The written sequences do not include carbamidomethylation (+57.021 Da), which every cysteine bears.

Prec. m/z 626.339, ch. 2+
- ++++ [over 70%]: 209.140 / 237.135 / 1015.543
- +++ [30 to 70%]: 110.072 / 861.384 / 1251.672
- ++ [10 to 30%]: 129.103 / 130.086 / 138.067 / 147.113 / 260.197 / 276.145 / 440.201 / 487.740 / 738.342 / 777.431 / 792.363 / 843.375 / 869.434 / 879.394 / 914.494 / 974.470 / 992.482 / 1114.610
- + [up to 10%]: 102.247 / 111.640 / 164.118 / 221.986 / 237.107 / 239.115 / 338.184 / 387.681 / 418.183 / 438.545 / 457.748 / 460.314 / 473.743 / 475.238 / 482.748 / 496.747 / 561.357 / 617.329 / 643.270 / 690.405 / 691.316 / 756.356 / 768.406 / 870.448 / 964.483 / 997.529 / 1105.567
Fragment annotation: y1 (147.113), y2 (260.197), y4 (460.314), y5 (561.357), y6 (690.405), y7 (777.431), y8 (914.494), y8++ (457.748), y9 (1015.543), y10 (1114.610), b2 (237.135), b3 (338.184), b4 (475.238), b6 (691.316), b7 (792.363), b8 (879.394), b8++ (440.201), b9 (992.482), b9++ (496.747), b10 (1105.567), y1-H2O (129.103), y1-NH3 (130.086), y9-H2O (997.529), b7-H2O++ (387.681), b8-H2O (861.384), b9-H2O (974.470), b9-H2O++ (487.740), a2 (209.140), a9 (964.483), precursor-H2O++ (617.329), precursor (1251.672), int TH (239.115), immonium H (110.072)
Likeliest peptide: HVTHSETSLIK
Confidence: almost certain, 99%
Close rivals: nothing close
Formula: C54H90N16O18
Matched intensity: 87%
Bonds covered: 10 of 10
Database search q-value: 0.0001
Residues the ladder does not order: none

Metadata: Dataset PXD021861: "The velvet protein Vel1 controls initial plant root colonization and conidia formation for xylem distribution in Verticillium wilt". In terms of species, the sample is from Verticillium dahliae JR2. Recorded for this sample: strain: JR2; material: mycelium; medium: potato dextrose medium; time: 72 h growth; extract: GFP-Trap affinity pull-down. Cleavage enzyme: trypsin. The measurements were made on Q Exactive HF. Multiply charged fragments may be listed at their singly charged m/z, since the data were charge-deconvoluted.